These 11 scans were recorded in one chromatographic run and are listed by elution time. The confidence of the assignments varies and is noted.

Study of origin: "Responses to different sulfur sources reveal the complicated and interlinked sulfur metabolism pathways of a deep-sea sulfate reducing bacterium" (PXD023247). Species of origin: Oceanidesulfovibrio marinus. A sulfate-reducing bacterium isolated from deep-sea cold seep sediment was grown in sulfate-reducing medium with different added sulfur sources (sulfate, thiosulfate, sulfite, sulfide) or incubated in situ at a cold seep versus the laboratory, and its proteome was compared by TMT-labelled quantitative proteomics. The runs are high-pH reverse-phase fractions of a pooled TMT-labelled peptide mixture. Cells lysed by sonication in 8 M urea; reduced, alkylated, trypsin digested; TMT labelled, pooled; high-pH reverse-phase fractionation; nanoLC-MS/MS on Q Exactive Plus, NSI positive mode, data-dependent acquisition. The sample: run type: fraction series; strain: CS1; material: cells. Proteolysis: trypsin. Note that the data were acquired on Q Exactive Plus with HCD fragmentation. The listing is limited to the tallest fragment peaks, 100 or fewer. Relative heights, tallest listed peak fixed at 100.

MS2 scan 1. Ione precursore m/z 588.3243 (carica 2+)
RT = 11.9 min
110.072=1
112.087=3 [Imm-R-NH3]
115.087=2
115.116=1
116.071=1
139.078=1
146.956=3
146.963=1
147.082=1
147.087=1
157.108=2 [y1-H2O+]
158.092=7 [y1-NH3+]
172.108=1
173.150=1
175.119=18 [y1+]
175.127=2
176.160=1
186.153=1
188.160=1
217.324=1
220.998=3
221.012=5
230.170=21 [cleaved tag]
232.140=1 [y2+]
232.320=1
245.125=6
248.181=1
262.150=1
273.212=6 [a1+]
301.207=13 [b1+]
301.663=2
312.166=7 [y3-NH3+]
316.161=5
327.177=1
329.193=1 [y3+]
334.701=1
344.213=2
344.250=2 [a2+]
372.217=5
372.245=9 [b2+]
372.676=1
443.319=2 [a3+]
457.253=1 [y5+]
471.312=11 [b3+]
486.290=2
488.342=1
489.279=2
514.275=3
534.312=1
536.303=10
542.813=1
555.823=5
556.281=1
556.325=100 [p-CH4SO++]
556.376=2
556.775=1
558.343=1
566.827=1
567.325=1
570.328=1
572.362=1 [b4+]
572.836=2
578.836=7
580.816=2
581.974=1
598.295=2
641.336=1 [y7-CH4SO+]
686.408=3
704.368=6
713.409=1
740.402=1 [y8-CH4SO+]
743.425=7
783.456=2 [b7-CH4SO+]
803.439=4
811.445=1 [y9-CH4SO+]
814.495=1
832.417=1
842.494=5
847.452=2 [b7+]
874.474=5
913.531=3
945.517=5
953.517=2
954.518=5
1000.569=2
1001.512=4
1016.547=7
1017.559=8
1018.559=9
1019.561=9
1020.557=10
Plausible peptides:
* [+229.1629]-AAVTM[+15.9949]GAPGR (prob. 99%)
Elemental formula: C46[13C]4H87N14[15N]O15S
Calculated mass: 1174.6331 Da
Share of listed intensity explained: 51%
Peptide ends: one end was not made by the enzyme
Order taken from the database: G6-A7

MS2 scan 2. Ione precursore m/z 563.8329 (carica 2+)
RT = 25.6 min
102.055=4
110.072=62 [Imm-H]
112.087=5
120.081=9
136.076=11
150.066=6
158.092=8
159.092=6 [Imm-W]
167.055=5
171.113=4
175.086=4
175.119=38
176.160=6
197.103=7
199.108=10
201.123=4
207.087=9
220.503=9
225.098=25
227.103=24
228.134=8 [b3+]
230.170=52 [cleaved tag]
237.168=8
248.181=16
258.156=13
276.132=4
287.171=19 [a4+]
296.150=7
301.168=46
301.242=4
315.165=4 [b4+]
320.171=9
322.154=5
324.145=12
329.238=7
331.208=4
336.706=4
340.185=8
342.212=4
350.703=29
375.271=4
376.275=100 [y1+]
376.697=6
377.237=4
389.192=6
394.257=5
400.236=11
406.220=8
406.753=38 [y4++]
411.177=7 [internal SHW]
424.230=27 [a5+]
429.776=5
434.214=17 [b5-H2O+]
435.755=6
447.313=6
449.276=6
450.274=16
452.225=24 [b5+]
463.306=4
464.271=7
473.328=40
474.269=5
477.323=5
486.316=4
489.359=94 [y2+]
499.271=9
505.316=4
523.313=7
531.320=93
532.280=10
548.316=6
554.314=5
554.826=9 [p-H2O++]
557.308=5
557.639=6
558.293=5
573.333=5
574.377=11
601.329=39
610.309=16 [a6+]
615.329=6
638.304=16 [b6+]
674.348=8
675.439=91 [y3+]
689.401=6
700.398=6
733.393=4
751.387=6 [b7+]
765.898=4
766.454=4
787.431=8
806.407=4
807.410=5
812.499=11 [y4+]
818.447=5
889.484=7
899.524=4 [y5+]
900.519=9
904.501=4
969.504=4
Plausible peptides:
* GGLSHWIK[+229.1629] (prob. 95%)
Elemental formula: C50[13C]4H84N13[15N]O12
Calculated mass: 1125.6498 Da
Share of listed intensity explained: 43%
Order taken from the database: G1-L3

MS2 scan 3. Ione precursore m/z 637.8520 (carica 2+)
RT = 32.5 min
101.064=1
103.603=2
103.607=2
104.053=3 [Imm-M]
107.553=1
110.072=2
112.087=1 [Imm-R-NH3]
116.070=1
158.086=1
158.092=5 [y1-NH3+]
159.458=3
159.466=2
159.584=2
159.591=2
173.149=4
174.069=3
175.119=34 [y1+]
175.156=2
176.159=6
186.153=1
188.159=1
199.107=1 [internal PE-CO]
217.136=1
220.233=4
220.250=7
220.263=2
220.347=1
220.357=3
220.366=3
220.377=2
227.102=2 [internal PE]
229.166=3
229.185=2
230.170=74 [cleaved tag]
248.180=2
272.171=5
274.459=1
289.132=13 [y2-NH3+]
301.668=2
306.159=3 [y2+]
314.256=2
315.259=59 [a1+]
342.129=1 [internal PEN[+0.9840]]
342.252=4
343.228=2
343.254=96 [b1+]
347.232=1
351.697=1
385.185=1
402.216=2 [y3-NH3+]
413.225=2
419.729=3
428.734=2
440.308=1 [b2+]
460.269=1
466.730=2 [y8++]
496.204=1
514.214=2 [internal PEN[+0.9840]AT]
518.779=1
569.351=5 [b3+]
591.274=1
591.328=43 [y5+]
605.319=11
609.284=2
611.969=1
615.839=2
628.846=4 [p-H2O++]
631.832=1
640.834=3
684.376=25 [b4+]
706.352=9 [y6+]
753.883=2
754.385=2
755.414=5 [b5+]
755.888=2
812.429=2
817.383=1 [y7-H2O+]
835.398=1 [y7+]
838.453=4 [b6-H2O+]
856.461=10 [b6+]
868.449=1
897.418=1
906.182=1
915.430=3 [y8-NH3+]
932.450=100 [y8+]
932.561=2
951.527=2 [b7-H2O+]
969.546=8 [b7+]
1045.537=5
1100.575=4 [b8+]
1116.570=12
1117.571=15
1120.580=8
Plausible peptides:
* [+229.1629]-IPEN[+0.9840]ATIMR (prob. 99%)
Elemental formula: C52[13C]4H96N13[15N]O17S
Calculated mass: 1273.6903 Da
Share of listed intensity explained: 75%
Order taken from the database: none

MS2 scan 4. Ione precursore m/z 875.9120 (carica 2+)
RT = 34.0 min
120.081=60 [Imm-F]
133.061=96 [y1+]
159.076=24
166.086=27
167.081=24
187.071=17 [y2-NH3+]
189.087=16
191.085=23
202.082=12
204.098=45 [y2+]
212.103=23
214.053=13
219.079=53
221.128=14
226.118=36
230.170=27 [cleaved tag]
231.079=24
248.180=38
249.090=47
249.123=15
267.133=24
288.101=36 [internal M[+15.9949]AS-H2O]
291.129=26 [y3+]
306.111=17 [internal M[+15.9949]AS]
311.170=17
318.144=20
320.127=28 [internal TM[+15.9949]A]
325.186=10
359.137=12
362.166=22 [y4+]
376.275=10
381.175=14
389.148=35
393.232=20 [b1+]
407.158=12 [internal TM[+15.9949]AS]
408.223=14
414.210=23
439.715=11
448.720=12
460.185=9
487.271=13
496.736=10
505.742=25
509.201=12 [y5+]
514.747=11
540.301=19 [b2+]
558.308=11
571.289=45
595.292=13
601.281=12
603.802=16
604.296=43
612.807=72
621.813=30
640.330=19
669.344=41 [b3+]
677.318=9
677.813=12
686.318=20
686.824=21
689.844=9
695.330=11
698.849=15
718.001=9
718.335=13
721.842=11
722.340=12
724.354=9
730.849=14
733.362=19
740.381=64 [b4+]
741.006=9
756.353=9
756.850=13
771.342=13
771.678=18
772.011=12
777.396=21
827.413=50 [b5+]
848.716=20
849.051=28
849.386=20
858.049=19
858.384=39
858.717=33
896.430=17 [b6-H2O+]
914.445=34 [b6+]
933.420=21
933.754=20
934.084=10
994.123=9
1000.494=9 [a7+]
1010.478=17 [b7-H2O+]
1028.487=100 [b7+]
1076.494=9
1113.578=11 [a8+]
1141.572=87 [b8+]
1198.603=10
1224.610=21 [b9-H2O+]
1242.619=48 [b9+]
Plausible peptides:
* [+229.1629]-YFEASSNLTM[+15.9949]ASAN (prob. 99%)
Elemental formula: C72[13C]4H116N17[15N]O27S
Calculated mass: 1749.8083 Da
Share of listed intensity explained: 39%
Peptide ends: one end was not made by the enzyme
Order taken from the database: none

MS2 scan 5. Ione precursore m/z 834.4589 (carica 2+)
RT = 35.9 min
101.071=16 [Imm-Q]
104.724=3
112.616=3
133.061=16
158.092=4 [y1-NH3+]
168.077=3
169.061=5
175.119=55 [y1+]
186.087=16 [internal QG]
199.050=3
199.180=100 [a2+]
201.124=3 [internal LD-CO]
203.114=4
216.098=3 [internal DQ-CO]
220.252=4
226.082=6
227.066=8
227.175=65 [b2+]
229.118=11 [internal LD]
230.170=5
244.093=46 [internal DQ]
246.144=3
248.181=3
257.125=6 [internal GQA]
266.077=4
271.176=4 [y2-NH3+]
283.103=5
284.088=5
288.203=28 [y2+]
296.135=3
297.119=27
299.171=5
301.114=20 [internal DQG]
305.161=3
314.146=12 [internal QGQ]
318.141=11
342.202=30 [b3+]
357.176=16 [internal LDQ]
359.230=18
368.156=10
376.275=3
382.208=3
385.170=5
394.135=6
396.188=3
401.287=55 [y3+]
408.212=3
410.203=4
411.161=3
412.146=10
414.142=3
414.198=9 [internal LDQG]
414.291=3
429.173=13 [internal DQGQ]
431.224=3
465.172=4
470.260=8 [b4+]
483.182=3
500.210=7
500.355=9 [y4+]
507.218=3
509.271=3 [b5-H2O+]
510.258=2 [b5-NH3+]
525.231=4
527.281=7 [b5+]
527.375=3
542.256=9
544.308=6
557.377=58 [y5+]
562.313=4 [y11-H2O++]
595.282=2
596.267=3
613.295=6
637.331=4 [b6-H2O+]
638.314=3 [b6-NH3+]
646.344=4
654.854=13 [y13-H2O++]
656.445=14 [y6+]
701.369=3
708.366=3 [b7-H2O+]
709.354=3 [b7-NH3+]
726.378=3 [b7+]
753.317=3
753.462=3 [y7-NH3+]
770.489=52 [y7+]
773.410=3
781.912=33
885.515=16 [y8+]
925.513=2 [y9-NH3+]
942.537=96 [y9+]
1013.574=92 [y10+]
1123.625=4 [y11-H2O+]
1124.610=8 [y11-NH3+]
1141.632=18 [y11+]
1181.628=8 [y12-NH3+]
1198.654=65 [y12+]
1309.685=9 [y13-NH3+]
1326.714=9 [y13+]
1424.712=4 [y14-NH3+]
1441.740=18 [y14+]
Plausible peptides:
* ILDQGQAGDNVGVLLR (prob. 99%)
Elemental formula: C71H122N22O24
Calculated mass: 1666.9002 Da
Share of listed intensity explained: 78%
Order taken from the database: none

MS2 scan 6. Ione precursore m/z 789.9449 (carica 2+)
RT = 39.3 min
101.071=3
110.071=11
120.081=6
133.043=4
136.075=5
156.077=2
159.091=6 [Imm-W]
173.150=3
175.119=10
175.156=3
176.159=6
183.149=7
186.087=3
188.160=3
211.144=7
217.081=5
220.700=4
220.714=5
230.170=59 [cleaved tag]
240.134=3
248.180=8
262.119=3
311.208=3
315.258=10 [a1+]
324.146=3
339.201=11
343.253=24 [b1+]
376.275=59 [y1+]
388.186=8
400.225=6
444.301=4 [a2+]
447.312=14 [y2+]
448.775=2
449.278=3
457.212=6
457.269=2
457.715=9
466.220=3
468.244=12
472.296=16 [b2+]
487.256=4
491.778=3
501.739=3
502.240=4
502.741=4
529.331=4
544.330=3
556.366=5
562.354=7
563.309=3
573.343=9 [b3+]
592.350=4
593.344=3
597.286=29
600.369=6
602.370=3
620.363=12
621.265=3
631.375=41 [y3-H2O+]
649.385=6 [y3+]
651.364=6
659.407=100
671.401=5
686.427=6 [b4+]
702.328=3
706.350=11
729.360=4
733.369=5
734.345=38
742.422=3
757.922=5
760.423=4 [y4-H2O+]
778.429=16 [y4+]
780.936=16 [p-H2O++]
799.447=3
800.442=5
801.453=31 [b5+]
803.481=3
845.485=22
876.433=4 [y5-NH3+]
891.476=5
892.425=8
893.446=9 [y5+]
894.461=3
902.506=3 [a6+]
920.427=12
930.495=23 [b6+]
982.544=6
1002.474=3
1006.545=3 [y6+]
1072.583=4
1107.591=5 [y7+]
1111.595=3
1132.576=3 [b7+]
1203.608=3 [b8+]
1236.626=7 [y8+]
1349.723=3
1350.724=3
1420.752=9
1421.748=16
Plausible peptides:
* [+229.1629]-LETLDEW[+15.9949]AK[+229.1629] (prob. 90%)
Elemental formula: C66[13C]8H117N13[15N]2O22
Calculated mass: 1577.8707 Da
Share of listed intensity explained: 41%
Order taken from the database: none

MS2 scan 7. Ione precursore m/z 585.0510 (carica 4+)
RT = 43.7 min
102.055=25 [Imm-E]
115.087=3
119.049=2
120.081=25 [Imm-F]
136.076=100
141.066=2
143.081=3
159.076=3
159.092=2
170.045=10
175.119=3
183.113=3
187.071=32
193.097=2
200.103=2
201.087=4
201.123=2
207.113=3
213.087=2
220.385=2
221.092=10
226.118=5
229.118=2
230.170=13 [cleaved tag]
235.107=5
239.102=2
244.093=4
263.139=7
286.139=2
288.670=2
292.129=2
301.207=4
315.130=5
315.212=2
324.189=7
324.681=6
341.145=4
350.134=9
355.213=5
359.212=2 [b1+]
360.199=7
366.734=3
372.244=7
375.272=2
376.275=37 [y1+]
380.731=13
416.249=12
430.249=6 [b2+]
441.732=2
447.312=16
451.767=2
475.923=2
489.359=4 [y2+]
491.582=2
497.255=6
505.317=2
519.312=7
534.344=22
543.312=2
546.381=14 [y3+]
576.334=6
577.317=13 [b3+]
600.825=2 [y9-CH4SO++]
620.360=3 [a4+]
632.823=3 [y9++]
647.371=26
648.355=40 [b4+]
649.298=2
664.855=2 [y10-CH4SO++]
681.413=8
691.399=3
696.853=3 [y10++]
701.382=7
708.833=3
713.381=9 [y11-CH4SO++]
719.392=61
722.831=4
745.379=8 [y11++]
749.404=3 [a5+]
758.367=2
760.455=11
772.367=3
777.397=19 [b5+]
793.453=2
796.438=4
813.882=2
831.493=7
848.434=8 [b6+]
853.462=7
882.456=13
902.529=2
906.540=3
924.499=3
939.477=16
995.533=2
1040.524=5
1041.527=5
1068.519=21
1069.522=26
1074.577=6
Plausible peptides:
* [+229.1629]-EAFAEAPQDSFVTM[+15.9949]GIK[+229.1629] with a sodium ion in place of a proton (+21.982 Da); the site is not settled (prob. 90%)

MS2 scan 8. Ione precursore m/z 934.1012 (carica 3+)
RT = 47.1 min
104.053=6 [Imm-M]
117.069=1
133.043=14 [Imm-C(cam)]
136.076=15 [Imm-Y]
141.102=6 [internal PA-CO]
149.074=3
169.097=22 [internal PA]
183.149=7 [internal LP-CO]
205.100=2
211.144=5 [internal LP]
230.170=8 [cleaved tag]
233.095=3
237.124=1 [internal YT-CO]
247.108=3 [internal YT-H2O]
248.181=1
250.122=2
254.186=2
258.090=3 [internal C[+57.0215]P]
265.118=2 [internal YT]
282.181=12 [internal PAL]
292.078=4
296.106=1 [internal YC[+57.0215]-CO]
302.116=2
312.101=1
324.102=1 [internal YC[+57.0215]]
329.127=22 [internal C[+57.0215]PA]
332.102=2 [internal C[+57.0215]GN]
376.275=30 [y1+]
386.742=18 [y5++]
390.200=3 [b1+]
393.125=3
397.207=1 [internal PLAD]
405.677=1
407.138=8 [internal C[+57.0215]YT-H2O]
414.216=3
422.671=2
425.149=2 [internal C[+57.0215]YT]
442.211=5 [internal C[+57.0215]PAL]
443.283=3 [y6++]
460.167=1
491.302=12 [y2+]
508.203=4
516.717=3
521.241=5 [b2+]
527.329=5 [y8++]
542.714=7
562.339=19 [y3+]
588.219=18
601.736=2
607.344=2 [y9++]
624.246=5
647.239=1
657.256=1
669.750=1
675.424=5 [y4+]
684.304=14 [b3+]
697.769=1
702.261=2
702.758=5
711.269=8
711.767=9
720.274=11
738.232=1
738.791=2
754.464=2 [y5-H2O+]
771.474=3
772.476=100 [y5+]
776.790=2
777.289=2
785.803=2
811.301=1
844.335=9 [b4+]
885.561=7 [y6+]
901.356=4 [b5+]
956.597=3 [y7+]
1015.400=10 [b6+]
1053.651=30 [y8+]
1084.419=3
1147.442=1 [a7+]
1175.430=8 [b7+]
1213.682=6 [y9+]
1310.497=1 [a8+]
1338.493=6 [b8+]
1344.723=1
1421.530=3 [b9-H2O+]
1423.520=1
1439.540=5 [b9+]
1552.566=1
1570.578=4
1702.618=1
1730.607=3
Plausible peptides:
* [+229.1629]-C[+57.0215]MYC[+57.0215]GNC[+57.0215]YTM[+15.9949]C[+57.0215]PALPLADK[+229.1629] with an M+1 precursor (prob. 90%)
Elemental formula: C112[13C]8H189N27[15N]2O35S6
Calculated mass: 2798.2434 Da
Share of listed intensity explained: 77%
Order taken from the database: none

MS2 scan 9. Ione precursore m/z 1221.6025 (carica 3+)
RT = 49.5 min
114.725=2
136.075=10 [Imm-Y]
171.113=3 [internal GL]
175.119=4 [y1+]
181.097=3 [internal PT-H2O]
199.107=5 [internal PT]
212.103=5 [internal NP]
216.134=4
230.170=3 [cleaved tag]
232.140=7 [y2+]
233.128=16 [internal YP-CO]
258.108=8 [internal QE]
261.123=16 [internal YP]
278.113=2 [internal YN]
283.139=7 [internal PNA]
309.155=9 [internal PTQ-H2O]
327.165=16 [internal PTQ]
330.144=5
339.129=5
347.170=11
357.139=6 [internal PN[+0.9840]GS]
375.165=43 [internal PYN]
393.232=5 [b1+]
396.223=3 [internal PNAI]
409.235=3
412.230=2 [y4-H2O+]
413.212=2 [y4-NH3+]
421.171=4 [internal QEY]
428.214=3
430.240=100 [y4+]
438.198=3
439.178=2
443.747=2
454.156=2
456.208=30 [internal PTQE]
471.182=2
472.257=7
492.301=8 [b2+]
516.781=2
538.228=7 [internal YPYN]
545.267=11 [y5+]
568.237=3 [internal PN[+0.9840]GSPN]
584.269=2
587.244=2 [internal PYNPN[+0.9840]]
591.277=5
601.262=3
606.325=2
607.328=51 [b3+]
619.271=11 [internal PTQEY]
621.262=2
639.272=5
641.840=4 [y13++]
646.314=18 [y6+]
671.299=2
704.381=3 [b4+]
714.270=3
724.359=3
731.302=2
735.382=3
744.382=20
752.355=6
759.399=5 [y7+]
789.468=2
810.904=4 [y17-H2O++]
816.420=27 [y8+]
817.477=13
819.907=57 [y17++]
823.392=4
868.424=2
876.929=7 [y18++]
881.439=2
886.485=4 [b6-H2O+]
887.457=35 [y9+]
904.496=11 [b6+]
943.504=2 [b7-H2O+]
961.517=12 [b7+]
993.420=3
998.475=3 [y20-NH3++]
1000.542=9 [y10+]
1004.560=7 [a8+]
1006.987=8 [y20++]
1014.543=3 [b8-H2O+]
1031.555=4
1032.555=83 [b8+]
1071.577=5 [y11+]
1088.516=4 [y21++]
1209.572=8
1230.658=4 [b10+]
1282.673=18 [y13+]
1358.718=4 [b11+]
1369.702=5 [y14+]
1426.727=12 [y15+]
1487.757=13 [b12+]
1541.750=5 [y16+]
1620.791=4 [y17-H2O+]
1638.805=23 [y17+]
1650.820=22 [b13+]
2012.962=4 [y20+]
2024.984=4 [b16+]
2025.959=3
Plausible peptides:
* [+229.1629]-YVDPLSGAPTQEYPYNPN[+0.9840]GSPNAIAGLTDPTGR (prob. 90%)
Elemental formula: C159[13C]4H245N40[15N]O55
Calculated mass: 3661.7739 Da
Share of listed intensity explained: 85%
Order taken from the database: L5-S6, P9-T10, P14-Y15, P21-N22, P30-T31

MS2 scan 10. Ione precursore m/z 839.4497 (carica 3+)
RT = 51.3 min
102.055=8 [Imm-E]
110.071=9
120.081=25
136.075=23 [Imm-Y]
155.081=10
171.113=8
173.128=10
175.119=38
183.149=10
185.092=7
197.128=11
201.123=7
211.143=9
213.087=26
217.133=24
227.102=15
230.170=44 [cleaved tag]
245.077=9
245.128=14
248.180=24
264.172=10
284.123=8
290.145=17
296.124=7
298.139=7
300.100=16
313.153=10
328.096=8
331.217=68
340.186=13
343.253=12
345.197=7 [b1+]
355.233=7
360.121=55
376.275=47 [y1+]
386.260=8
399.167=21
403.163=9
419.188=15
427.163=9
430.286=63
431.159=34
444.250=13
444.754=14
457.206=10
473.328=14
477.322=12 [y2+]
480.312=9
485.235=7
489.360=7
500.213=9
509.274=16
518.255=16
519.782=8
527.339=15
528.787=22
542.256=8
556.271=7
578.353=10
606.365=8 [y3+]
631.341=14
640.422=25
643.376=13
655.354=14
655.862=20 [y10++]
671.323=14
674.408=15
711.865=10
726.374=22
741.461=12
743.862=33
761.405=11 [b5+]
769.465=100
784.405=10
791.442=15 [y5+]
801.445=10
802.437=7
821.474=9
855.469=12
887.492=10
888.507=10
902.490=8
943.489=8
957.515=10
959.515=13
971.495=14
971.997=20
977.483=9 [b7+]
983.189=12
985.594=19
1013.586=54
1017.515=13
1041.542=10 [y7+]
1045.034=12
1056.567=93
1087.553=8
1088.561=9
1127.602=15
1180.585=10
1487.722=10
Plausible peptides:
* [+229.1629]-DM[+15.9949]AVVSEIDGIVSYGQETK[+229.1629] with an M+1 precursor (prob. 50%)

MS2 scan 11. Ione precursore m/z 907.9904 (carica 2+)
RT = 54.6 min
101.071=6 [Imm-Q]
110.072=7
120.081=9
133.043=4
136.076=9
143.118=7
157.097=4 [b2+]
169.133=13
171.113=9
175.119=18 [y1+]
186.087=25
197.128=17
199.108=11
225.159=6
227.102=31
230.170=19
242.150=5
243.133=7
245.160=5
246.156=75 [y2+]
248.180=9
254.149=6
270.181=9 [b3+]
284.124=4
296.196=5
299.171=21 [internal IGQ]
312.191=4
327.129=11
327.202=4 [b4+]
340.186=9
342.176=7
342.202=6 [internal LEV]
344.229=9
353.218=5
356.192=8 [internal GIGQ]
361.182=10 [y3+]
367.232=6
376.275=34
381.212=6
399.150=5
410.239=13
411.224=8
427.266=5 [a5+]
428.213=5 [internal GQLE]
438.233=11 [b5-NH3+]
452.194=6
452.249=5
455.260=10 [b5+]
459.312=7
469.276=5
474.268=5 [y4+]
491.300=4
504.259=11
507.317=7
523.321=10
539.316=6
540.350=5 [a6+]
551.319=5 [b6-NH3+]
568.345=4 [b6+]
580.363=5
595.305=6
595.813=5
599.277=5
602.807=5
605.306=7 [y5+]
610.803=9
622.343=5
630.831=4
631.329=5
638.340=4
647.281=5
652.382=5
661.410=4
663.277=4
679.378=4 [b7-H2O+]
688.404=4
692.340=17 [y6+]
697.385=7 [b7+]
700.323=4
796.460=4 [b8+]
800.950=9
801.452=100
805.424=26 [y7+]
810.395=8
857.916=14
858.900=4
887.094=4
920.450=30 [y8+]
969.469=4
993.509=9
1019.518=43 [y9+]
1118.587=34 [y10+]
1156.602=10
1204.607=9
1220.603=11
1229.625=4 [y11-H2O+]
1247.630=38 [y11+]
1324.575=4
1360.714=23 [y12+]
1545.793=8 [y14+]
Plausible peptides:
* VGIGQLEVVDLSMLDAR (prob. 99%)
Elemental formula: C78H135N21O26S
Calculated mass: 1813.9608 Da
Share of listed intensity explained: 41%
Order taken from the database: V1-G2